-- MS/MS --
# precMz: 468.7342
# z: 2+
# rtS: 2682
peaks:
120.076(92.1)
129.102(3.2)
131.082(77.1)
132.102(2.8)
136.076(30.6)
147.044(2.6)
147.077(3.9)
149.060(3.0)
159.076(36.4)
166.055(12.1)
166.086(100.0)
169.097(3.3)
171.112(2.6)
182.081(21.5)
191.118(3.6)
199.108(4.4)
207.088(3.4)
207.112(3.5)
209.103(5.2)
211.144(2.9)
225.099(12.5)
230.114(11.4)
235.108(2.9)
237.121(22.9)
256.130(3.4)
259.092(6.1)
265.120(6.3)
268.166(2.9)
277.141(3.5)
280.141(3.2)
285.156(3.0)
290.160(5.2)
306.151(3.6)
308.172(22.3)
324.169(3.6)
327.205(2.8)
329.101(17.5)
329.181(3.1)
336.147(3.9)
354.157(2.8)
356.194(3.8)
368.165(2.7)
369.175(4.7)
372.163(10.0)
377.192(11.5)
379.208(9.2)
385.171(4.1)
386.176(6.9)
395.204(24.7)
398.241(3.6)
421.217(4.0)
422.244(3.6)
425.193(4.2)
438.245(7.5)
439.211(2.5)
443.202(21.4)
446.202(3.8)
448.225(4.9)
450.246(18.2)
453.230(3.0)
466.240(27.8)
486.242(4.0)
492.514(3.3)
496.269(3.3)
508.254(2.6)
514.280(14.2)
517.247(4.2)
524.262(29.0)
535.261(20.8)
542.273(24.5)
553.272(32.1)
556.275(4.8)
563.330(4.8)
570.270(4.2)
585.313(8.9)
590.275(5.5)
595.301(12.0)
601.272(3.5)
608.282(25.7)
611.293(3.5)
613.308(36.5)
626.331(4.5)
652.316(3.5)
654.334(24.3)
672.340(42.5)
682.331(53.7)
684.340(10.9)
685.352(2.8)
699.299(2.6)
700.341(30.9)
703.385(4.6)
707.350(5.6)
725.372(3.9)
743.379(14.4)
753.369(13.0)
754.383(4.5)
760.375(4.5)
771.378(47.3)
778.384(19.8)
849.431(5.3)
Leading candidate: SAAVHSFAF
Conf.: 99%
Competing matches: none close
Mods: none | Molecular formula: C44H61N11O12 | Cleavages seen: 8 of 8 | From protein: Transducin beta-like protein 2 (TBL2, Q9Y4P3) | Protein positions: 279-287
Fragment annotation: 166.086 (y1); 131.082 (a2); 682.331 (b7-H2O); 771.378 (b8); 159.076 (b2); 553.272 (b6); 700.341 (b7); 466.240 (b5); 608.282 (y5); 395.204 (internal AVHS); 237.121 (y2); 308.172 (internal AVH); 443.202 (internal HSFA); 535.261 (b6-H2O); 778.384 (y7); 743.379 (a8); 753.369 (b8-H2O); 225.099 (internal HS); 230.114 (b3); 379.208 (internal AAVH); 438.245 (a5); 707.350 (y6); 590.275 (y5-H2O); 849.431 (y8); 760.375 (y7-H2O); 324.169 (internal VHS); 207.112 (internal SF-CO); 277.141 (b6^2); 207.088 (internal HS-H2O); 329.181 (b4); 235.108 (internal SF); 171.112 (internal AV)

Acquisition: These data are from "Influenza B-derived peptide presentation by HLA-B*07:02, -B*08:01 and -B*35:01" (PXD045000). The analysed material came from Homo sapiens. Experimental condition: strain: C1R.B*35:01; material: B-lymphoblastoid cells; genotype: transfected with HLA-B*35:01; treatment: uninfected; extract: HLA class I peptides immunopurified with W6/32 antibody; fraction: pool 2. The samples were not digested with a protease. Note that the instrument was Q Exactive.